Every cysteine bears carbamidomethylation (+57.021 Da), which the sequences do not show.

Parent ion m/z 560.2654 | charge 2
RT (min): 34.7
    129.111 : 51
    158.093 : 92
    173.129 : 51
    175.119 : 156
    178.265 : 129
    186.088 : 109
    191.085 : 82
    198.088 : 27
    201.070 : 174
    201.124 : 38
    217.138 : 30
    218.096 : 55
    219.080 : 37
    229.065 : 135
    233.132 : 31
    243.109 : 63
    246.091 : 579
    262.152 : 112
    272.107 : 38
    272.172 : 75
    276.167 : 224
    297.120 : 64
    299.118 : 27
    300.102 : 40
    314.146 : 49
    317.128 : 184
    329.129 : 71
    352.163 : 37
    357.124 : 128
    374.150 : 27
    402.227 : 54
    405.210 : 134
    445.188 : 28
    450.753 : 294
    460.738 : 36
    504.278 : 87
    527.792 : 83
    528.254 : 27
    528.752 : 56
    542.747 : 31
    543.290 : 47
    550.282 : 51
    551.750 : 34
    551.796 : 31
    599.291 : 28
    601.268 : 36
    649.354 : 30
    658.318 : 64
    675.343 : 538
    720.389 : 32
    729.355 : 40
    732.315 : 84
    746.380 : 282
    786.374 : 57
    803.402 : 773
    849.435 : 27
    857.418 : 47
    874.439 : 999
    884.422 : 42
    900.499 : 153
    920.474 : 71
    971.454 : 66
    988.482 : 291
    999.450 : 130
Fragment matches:
175.119  y1
276.167  y2
405.210  y3
504.278  y4
675.343  y6
746.380  y7
803.402  y8
874.439  y9
988.482  y10
246.091  b2
317.128  b3
374.150  b4
445.188  b5
158.093  y1-NH3
543.290  y5-H2O
658.318  y6-NH3
729.355  y7-NH3
786.374  y8-NH3
857.418  y9-NH3
971.454  y10-NH3
229.065  b2-NH3
299.118  b3-H2O
300.102  b3-NH3
357.124  b4-NH3
218.096  a2
551.750  p-NH3^2+
186.088  internal NA
243.109  internal NAG
314.146  internal NAGA
Peptide candidates: {"MNAGANGVETR": 0.99}
Chemical formula: C43H74N16O17S; Calculated mass: 1118.5139 Da; Share of listed intensity explained: 70%; Bond coverage: 9 of 10; Protein match: UDP-N-acetylenolpyruvoylglucosamine reductase (murB, Q2K6C3); Organism: Rhizobium etli; Neutral mass: 1118.516 Da; Stretches of unproven order: N6-G7

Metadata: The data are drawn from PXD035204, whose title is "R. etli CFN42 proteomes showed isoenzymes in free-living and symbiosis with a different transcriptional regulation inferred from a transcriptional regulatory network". The sample under study is from Rhizobium etli CFN 42. Conditions of this sample: strain: CFN42; material: free-living cells; setting: free-living culture; time: 6 h growth; medium: minimal medium with ammonium chloride and succinate. Enzyme: trypsin. Instrument used: LTQ. Fragmentation used: HCD.